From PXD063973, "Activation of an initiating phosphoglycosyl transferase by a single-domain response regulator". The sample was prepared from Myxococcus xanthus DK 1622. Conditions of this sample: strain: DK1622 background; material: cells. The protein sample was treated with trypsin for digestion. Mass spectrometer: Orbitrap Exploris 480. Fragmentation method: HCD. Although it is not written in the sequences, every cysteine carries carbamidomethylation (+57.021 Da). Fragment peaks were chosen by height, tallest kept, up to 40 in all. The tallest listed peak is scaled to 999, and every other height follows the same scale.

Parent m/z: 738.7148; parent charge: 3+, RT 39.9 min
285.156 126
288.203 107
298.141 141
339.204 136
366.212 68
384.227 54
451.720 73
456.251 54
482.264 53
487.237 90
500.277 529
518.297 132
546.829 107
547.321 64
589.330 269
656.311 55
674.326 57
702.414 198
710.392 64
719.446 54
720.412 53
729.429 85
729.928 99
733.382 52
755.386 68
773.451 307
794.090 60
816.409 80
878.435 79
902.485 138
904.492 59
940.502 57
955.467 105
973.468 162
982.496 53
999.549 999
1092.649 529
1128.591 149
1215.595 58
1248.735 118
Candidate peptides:
#1 MGGDILSVEALEPEALATELR (99%)
PTMs: none
Formula: C95H160N24O34S
Precursor mass error: -1.1 ppm
Matched intensity: 55%
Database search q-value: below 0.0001
Protein's organism: Myxococcus xanthus
Observed mass: 2213.123 Da
Residues whose order the peaks leave open: M1-A10, P13-E14, T18-E19, L20-R21
Peak labels: 288.203 is y2, 298.141 is int PEA, 482.264 is int PEALA, 500.277 is y9²⁺, 518.297 is y4, 589.330 is y5, 656.311 is b7-H2O, 702.414 is y6, 773.451 is y7, 973.468 is b10, 999.549 is y9, 1128.591 is y10, 1215.595 is b12
Probable co-eluting peptide: QVGVPYIVVFLNK (2+, m/z 738.44): 285.156 is b3, 384.227 is b4, 719.446 is y6, 1092.649 is y9, 1248.735 is y11